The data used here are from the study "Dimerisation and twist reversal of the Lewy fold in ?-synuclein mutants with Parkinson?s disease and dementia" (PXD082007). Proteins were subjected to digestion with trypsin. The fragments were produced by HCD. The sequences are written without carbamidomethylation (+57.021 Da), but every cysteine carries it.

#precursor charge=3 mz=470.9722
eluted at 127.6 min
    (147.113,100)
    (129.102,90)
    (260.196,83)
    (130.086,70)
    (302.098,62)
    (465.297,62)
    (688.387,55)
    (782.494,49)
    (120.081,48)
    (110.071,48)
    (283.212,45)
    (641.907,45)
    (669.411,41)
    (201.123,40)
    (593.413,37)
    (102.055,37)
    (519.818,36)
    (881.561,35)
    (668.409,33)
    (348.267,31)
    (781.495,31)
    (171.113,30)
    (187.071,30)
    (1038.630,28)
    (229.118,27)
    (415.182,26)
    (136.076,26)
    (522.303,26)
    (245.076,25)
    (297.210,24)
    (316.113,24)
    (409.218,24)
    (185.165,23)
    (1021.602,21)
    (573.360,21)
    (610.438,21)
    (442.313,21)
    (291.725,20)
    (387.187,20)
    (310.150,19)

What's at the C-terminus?
The residue is lysine (K).

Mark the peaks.
  147.113 y_1+
  129.102 y_1-H2O+
  260.196 y_2+
  130.086 y_1-NH3+
  465.297 prec-NH3+++
  688.387 y_6+
  641.907 y_11++
  593.413 b_5-NH3+
  102.055 immonium E
  519.818 b_9++
  1038.630 b_9+
  297.210 b_5-NH3++
  316.113 internal DEA
  1021.602 b_9-NH3+
  573.360 y_5+
  610.438 b_5+

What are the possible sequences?
KVRLLIDEAILK
Est. probability: 99%
Alternatives: none found

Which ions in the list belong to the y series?
y1, y2, y5, y6 and y11.

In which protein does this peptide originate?
Serine--tRNA ligase, cytoplasmic (SARS1, P49591), residues 105 to 116.

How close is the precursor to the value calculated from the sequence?
Error -1.6 ppm vs. calculated m/z 470.9729.